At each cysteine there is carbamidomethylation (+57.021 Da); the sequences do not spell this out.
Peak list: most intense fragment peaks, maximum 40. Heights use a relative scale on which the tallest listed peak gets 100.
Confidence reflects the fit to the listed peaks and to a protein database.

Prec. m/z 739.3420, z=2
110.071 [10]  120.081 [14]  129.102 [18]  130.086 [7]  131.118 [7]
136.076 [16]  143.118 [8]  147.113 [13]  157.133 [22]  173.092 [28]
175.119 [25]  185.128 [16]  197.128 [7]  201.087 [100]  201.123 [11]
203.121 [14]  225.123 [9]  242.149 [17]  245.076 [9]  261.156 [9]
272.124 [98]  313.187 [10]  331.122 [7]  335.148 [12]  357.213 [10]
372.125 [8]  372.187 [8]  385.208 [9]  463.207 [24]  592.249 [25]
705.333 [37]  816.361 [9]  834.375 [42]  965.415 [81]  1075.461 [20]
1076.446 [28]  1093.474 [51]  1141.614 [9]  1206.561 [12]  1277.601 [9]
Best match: AEALQMELEQCR, 99%
Modified residues: only the fixed ones | Calculated monoisotopic mass: 1476.6701 Da | Error: -0.4 ppm | Share of listed intensity explained: 79% | Measured neutral mass: 1476.669 Da | Residues whose order the peaks leave open: A1-E2
Peak labels: b2 at 201.087; b3 at 272.124; y7 at 965.415; y8 at 1093.474; y6 at 834.375; y5 at 705.333; y8-NH3 at 1076.446; a2 at 173.092; y1 at 175.119; y4 at 592.249; y3 at 463.207; internal AL-CO at 157.133; y8-H2O at 1075.461; internal LQ at 242.149; internal AL at 185.128; y9 at 1206.561; y2 at 335.148; internal ALQ at 313.187; a4 at 357.213; y6-H2O at 816.361; y10 at 1277.601; b4 at 385.208

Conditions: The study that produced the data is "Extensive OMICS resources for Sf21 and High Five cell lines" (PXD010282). Species listed for the study: Spodoptera frugiperda and Trichoplusia ni. The sample was digested using trypsin. Multiply charged fragments may be listed at their singly charged m/z, since the data were charge-deconvoluted.